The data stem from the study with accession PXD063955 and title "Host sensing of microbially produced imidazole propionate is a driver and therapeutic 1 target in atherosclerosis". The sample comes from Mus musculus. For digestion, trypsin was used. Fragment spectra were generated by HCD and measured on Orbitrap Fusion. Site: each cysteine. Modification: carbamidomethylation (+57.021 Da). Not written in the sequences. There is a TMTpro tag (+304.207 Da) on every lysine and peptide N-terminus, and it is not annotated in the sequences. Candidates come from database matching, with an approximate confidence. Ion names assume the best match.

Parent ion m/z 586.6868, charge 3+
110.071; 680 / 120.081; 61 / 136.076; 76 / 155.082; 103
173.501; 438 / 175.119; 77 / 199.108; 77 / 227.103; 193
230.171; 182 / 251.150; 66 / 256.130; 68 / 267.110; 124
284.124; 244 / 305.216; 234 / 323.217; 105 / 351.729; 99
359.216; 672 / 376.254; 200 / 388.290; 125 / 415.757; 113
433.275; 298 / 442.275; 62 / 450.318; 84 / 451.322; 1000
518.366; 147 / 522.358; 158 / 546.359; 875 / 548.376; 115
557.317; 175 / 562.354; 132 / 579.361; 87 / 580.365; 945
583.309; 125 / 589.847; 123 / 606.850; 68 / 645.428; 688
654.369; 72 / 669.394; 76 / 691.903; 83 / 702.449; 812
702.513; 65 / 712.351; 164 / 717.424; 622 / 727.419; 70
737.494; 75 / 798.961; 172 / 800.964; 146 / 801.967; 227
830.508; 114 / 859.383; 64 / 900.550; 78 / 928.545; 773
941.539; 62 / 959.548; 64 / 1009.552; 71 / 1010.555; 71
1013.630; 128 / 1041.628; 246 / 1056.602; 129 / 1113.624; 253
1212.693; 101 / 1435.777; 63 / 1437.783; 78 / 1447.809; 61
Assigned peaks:
110.071: H immonium
155.082: GP internal
199.108: PE-CO internal
227.103: PE internal
251.150: LH internal
267.110: HE internal
284.124: GPE internal
305.216: whole tag
359.216: y3^2
376.254: b1
415.757: y4^2
433.275: b2
451.322: y1
518.366: a3
546.359: b3
557.317: y7^2
562.354: y2-H2O
580.365: y2
589.847: b9^2
606.850: y8^2
645.428: b4
654.369: b10^2
691.903: y10^2
702.449: b5
717.424: y3
830.508: y4
900.550: a7
928.545: b7
941.539: y5-H2O
959.548: y5
1013.630: a8
1041.628: b8
1056.602: y6
1113.624: y7
1212.693: y8
Hits:
#1 AGLVGPELHEK | 99%
Molecular formula: C67[13C]14H134N16[15N]4O22
Calculated mass: 1757.0333 Da
Cleavages seen: 10 of 10
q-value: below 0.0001
Precursor neutral mass: 1757.039 Da